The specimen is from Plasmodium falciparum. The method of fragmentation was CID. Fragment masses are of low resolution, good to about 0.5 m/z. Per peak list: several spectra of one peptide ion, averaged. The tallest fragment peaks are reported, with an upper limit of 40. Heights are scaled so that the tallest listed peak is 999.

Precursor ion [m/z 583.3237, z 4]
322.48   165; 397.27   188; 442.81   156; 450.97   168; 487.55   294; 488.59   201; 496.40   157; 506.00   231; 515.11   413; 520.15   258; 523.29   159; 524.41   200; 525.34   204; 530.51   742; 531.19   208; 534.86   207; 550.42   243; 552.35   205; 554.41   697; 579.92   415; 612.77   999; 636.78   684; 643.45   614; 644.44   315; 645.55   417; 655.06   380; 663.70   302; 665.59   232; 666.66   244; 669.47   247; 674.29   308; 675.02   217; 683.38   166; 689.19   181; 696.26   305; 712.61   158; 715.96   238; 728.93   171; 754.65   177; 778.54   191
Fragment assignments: 397.27 b4, 450.97 y9(2+), 496.40 b5, 643.45 y7, 644.44 y7 isotope, 645.55 y18(3+), 712.61 y13(2+), 715.96 b13(2+)
Matches:
* Q(-17.03)TIAVGIIKS(+79.97)VEKKEPGAVTAK [medium, 80%]
* Q(-17.03)T(+79.97)IAVGIIKSVEKKEPGAVTAK [very low, 15%]
The site of the modification is ambiguous.